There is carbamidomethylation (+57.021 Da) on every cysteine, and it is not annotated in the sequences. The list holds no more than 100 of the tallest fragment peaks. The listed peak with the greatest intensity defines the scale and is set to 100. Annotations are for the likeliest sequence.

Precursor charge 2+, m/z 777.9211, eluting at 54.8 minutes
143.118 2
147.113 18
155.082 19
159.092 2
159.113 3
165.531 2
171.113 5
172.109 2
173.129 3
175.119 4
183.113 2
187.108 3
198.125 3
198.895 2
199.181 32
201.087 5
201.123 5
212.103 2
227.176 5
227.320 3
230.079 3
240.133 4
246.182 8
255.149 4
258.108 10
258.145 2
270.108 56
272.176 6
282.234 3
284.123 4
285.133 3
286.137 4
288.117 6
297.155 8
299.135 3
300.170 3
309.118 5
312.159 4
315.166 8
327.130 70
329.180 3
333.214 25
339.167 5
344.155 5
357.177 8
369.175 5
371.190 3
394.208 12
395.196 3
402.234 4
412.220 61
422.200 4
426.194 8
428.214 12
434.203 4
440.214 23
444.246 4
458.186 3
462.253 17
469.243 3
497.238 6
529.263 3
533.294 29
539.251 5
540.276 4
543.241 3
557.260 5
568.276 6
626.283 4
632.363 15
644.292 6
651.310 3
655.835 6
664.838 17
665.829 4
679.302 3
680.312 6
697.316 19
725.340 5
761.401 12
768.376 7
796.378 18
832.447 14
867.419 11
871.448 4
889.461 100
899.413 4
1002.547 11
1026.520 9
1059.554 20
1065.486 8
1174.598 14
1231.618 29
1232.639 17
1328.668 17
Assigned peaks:
147.113 y1 +K
246.182 y2 +V
333.214 y3 +S
462.253 y4 +E
533.294 y5 +A
632.363 y6 +V
761.401 y7 +E
832.447 y8 +A
889.461 y9 +G
1002.547 y10 +I
1174.598 y12 +DG
1231.618 y13 +G
1328.668 y14 +P
664.838 y14²⁺
227.176 b2 +LI
444.246 y4-H2O
871.448 y9-H2O
655.835 y14-H2O²⁺
199.181 a2
230.079 internal-GDG
258.108 internal-GAE
270.108 internal-PGD
288.117 internal-AES
327.130 internal-PGDG
357.177 internal-GAEV
371.190 internal-IGAE
440.214 internal-PGDGI
497.238 internal-PGDGIG
Assignment: LIPGDGIGAEVAESVK (prob. 99%)
Elemental formula: C68H115N17O24 | Precursor mass error: -1.6 ppm | Intensity explained: 57% | Bonds covered: 13 of 15 | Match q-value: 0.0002 | Protein match: Isocitrate dehydrogenase [NAD] subunit 1, mitochondrial (MMYC01_208299, A0A175VWD8) | Protein positions: 57-72

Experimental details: Organism of origin: Madurella mycetomatis. Conditions of this sample: strain: MM55; material: mycelia; treatment: iron limitation; time: 7 days; medium: iron-deplete yeast nitrogen base with glucose and glutamine, pH 6.5; extract: SDS lysate, FASP tryptic digest. enzyme=trypsin. Fragment spectra were generated by HCD and measured on Q Exactive.